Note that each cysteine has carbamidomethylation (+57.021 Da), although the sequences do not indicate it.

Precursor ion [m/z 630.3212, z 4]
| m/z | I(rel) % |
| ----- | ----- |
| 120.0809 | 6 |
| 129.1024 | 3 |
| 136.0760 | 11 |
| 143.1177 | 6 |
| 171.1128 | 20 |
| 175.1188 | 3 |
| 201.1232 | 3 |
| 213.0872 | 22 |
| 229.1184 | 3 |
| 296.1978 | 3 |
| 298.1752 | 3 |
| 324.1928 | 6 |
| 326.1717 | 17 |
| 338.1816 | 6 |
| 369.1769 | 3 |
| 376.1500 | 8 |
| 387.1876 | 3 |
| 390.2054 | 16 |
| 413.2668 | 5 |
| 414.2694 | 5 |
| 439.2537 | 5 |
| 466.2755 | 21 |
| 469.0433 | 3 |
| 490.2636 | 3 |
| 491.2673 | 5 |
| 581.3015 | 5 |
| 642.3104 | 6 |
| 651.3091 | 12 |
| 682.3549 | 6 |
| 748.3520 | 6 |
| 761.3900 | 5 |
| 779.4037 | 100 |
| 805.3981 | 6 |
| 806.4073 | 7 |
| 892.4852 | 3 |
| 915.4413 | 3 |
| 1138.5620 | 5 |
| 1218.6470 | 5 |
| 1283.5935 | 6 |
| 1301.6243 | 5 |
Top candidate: LGTDPTHVM[Oxidation]GLYPDLLPTDYRK
Posterior probability: 90%
Modified residues: oxidation on M9
Matched intensity: 83%
Backbone bonds with an ion: 9 of 21
Protein: Vam6/Vps39-like protein (VPS39, Q96JC1)
Assignments:
129.1024	y1-H2O+
136.0760	Y immonium
143.1177	a2+
171.1128	b2+
201.1232	int DL-CO
213.0872	int DP
229.1184	int DL
326.1717	int PDL
338.1816	int THV
369.1769	b4-H2O+
376.1500	int YPD
387.1876	b4+
390.2054	y6++
439.2537	int PDLL
466.2755	y3+
581.3015	y4+
642.3104	b12-H2O++
651.3091	b12++
682.3549	y5+
748.3520	b14-H2O++
761.3900	y6-H2O+
779.4037	y6+
892.4852	y7+
1138.5620	b11+
1283.5935	b12-H2O+
1301.6243	b12+

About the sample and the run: The sample originates from Homo sapiens. The peptides come from proteins digested with trypsin. The fragments were produced by HCD.